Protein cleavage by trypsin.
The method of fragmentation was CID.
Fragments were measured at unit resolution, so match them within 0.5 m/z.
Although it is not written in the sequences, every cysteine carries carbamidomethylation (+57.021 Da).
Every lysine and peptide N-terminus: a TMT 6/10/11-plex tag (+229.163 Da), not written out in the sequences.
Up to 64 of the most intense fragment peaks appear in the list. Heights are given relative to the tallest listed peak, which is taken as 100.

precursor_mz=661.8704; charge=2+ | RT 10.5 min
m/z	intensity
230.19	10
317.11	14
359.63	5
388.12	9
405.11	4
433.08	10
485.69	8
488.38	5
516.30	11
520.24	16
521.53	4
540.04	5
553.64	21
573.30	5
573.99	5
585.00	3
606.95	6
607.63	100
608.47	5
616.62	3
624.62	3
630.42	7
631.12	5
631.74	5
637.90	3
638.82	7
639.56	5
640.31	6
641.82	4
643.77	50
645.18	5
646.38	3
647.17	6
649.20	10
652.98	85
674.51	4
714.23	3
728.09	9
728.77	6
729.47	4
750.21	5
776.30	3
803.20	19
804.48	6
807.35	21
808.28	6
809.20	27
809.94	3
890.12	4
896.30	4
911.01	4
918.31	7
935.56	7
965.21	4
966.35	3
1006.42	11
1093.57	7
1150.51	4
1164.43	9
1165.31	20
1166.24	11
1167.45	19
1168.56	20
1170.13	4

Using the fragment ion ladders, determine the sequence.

Precursor neutral mass is 1321.726 Da (m/z 661.8704, charge state 2+).

y series, read from the C-terminus, beginning at water plus a proton (19.018):
y2 433.08: +414.06 = possibly G + K(+229.16)
y3 520.24: +87.16 = S
y4 649.20: +128.96 = E
y6 807.35: +158.15 = possibly A + S, or G + T
y8 1006.42: +199.07 = possibly A + Q
Spacing between the final y ion and MH+: 316.31 = S with the terminal +229.16

b series, read from the N-terminus, beginning at a proton (1.007):
b1 317.11: +316.10 = S with the terminal +229.16
b2 388.12: +71.01 = A
b3 516.30: +128.18 = Q
b4 573.30: +57.00 = G
b6 803.20: +229.90 = possibly D + D, or E + T, or M + V
Going from the last b ion to the whole peptide (MH+ minus water): 501.52 = a gap of unknown composition

The complement of y 649.20 lies 101.24 from b 573.30: T

What the steps support is SAQGTES(414.06 Da); they leave the rest open.

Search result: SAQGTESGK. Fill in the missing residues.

GK[+229.1629] accounts for the 414.06 gap (calc. 414.279).
Its calculated mass is 1321.724 Da, and the precursor gives 1321.726.

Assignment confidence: 99%
Peak labels: 317.11 (b1) | 388.12 (b2) | 433.08 (y2) | 516.30 (b3) | 520.24 (y3) | 573.30 (b4) | 649.20 (y4) | 652.98 (precursor-18^2+) | 803.20 (b6) | 807.35 (y6) | 808.28 (y6 isotope) | 918.31 (y7-17) | 1006.42 (y8)